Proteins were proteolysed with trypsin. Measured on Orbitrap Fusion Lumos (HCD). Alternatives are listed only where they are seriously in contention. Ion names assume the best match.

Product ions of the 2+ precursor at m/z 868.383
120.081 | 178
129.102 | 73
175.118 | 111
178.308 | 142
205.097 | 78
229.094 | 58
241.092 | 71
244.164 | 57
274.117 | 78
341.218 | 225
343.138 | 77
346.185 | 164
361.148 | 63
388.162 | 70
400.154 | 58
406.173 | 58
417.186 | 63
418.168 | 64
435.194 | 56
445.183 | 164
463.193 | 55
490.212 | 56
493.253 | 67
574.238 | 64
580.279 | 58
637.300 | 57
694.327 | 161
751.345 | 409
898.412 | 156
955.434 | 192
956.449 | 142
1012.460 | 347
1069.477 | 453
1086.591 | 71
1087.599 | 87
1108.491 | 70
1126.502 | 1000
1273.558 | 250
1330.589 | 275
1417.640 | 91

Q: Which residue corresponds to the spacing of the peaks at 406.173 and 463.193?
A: The spacing of 57.020 matches glycine (G), whose residue mass is 57.021.

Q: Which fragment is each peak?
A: 175.118 [y1], 346.185 [y4], 493.253 [y5], 580.279 [y6], 637.300 [y7], 694.327 [y8], 751.345 [y9], 898.412 [y10], 955.434 [y11], 1012.460 [y12], 1069.477 [y13], 1126.502 [y14], 1273.558 [y15], 1330.589 [y16], 1417.640 [y17], 205.097 [b2], 406.173 [b5], 463.193 [b6], 1108.491 [y14-H2O], 388.162 [b5-H2O], 445.183 [b6-H2O], 435.194 [a6], 229.094 [internal GGGG], 120.081 [immonium F]

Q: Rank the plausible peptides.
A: FGGGSGFGGGGFGGGSFGGGR
Assignment confidence: 99%